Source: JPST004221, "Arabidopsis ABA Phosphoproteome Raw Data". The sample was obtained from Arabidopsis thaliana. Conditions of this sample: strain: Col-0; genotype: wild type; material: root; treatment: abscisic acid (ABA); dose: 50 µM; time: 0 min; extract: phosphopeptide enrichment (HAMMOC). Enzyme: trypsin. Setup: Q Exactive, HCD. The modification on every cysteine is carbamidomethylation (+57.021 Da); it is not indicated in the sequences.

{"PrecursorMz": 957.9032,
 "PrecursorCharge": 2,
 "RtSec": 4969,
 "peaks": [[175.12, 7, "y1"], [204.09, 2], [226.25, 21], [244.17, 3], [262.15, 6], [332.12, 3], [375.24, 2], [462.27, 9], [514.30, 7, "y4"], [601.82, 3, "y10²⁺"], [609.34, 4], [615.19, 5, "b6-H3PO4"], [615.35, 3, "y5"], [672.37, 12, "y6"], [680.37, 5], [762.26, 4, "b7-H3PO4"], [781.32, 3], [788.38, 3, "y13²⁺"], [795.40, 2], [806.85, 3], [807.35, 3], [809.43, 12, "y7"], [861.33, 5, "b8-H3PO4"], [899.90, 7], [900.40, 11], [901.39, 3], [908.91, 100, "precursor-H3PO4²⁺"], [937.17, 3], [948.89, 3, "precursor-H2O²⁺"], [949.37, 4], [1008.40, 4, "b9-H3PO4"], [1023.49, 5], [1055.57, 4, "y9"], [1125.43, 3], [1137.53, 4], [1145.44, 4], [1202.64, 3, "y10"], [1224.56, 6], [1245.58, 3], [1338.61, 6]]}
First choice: GS(+79.97)DEEDFVFHGTPIER (secure, 99%)
PTMs: phosphorylation on S2
Precursor mass error: +4.5 ppm
Backbone bonds with an ion: 8 of 15
Order taken from the database: G1-D3, E4-D6, V8-F9, P13-E15